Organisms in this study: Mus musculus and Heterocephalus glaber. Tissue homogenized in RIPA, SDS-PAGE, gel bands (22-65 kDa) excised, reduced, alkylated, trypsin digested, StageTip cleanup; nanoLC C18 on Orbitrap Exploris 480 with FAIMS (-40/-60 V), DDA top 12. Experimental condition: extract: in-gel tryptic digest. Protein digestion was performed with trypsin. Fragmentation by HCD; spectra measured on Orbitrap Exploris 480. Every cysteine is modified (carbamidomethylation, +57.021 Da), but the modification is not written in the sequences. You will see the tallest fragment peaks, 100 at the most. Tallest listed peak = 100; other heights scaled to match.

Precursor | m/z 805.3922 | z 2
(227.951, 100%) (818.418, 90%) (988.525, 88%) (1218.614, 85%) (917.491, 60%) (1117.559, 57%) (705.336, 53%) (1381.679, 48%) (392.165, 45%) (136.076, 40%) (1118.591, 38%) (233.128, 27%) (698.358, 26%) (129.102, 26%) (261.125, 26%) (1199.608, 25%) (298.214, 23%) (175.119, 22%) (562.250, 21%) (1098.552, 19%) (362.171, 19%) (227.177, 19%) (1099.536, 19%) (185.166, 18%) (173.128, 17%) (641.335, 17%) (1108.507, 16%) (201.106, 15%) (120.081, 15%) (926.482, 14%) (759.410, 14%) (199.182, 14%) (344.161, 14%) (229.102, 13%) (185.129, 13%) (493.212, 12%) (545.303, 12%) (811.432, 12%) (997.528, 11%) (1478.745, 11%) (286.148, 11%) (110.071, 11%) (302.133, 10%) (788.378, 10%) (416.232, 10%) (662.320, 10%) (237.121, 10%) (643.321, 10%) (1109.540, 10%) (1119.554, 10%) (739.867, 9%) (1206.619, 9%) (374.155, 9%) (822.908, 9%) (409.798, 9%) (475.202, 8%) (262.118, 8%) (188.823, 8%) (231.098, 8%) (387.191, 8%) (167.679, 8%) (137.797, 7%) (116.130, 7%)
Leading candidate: MPYTEAVICEIQR, high, 99%
Modified residues: only the fixed ones; Elemental formula: C69H112N18O22S2; Theoretical neutral mass: 1608.7640 Da; Matched intensity: 57%; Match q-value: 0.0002
Matched peaks:
y1: 175.119
y4: 545.303
y5: 705.336
y6: 818.418
y7: 917.491
y8: 988.525
y9: 1117.559
y10: 1218.614
y11: 1381.679
y12: 1478.745
y12++: 739.867
b2: 229.102
b3: 392.165
b4: 493.212
y2-NH3: 286.148
b3-H2O: 374.155
b4-H2O: 475.202
a2: 201.106
int TE: 231.098
int PY-CO: 233.128
int PY: 261.125
int TEA: 302.133
int PYT-H2O: 344.161
int PYT: 362.171
int PYTEA: 562.250
immonium Y: 136.076